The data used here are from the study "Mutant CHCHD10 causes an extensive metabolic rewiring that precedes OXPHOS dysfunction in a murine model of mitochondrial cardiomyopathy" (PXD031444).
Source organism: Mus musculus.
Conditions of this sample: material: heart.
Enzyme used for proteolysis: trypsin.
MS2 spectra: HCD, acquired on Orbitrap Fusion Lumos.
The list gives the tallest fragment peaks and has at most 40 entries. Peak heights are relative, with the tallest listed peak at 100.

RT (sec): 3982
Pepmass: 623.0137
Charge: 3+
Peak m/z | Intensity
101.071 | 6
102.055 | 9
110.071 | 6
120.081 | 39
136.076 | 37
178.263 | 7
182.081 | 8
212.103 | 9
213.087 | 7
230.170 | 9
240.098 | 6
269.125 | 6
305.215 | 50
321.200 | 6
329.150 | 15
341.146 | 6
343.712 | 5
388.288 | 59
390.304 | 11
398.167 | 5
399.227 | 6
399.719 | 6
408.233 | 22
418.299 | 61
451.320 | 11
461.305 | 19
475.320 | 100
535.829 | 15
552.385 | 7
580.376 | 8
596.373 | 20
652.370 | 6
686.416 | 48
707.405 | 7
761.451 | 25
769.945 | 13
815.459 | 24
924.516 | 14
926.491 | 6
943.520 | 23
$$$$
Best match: (+304.21)-LGPNEQYK(+304.21)FY
Estimated confidence: 0.99
Cleavages seen: 8 of 9; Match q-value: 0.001; From protein: Cytochrome c oxidase subunit NDUFA4 (Ndufa4, Q62425); Location: 57-66; Protein's organism: Mus musculus; Measured neutral mass: 1866.019 Da; Stretches of unproven order: P3-N4
Labelled peaks: 101.071 (imm. Q), 102.055 (imm. E), 120.081 (imm. F), 136.076 (imm. Y), 182.081 (y1+), 212.103 (PN internal), 269.125 (GPN internal), 305.215 (tag ion), 329.150 (y2+), 341.146 (PNE internal), 390.304 (a1+), 398.167 (GPNE internal), 418.299 (b1+), 475.320 (b2+), 552.385 (K(+304.21)F-CO internal), 580.376 (K(+304.21)F internal), 596.373 (YK(+304.21) internal), 686.416 (b4+), 761.451 (y3+), 769.945 (b8++), 815.459 (b5+), 924.516 (y4+), 926.491 (b6-NH3+), 943.520 (b6+)